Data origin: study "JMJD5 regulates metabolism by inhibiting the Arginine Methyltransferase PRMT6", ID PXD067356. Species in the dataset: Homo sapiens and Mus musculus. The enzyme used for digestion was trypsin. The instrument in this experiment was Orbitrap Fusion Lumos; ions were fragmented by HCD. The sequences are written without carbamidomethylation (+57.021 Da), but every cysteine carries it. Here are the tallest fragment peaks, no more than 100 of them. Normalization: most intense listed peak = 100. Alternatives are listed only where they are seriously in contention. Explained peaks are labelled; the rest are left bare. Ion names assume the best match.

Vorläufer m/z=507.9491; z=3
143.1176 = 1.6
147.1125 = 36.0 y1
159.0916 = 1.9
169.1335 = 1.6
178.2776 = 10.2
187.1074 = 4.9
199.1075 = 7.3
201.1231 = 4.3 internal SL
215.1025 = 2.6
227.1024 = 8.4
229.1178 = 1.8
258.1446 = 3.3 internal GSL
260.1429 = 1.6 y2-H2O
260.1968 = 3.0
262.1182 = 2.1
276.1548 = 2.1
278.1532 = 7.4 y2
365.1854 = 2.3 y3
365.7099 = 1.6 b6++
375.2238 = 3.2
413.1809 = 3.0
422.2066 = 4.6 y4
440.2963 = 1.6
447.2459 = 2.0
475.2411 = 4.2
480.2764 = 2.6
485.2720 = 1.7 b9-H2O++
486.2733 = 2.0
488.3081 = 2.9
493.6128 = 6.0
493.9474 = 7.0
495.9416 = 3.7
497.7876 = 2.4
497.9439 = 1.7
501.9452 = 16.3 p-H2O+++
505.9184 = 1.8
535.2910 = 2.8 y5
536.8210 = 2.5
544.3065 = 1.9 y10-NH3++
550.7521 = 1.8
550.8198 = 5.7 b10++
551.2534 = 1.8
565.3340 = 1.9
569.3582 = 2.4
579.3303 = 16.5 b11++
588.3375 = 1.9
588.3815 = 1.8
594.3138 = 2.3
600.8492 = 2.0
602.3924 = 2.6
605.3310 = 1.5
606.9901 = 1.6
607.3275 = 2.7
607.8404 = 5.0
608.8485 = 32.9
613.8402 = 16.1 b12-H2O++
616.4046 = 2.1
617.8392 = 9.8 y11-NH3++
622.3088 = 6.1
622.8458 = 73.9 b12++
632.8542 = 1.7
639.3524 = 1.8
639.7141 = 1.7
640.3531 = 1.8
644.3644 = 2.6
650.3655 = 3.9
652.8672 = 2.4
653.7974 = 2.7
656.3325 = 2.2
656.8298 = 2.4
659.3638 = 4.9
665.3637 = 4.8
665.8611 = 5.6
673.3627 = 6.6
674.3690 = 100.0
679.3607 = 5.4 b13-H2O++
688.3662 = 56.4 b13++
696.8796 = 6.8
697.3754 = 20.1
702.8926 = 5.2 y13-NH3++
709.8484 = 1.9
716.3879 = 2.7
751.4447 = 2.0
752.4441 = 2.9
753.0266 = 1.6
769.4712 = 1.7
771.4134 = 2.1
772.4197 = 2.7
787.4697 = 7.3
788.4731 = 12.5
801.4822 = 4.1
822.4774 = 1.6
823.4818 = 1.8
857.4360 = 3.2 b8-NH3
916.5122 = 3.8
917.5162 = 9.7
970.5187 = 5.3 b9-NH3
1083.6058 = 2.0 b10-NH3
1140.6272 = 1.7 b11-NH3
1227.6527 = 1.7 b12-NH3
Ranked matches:
#1 (+43.01)-GGLFRRGSLLGSMK | 30%
Precursor neutral mass: 1520.825 Da